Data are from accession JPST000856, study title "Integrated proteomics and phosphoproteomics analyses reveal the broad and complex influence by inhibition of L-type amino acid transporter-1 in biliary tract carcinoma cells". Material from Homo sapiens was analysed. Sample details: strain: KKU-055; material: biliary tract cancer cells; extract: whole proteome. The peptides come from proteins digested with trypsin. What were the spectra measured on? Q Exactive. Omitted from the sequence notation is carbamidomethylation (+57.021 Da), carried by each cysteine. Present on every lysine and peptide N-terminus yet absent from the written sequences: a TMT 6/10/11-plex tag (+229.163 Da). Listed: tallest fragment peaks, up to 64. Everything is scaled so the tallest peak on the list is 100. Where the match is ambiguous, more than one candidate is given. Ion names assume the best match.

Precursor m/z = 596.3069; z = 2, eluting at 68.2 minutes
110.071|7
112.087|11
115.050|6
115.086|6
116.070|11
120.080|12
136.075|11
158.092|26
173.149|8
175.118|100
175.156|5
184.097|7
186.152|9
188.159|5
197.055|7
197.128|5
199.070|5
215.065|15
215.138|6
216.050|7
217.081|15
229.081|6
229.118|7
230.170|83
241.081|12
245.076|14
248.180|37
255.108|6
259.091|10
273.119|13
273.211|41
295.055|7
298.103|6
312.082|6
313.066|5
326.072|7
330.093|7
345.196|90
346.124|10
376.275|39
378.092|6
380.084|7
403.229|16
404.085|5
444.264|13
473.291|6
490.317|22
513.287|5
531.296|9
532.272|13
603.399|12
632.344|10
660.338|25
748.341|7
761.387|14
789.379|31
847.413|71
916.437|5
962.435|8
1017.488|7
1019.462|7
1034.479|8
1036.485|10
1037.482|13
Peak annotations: R-17 immonium = 112.087, y1-17 = 158.092, y1 = 175.118, internal-SE-18 = 199.070, internal-SE = 217.081, internal-LD = 229.118, intact tag = 230.170, internal-EE-18 = 241.081, internal-EE = 259.091, y2-17 = 273.119, b1 = 345.196, internal-SEE = 346.124, y3 = 403.229, b2 = 444.264, b3-18 = 513.287, b3 = 531.296, y4 = 532.272, a4 = 632.344, b4 = 660.338, y6 = 748.341, a5 = 761.387, b5 = 789.379, y7 = 847.413, b7 = 1017.488
Top hit: N(deam)VSEELDR
ID confidence: 0.99
Modifications: deamidation on N1
Elemental formula: C46[13C]4H83N12[15N]O20
Theoretical neutral mass: 1190.5982 Da
Intensity explained: 59%
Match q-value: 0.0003
Taxon: Homo sapiens
Observed mass: 1190.599 Da
Order not shown by the fragments: L6-D7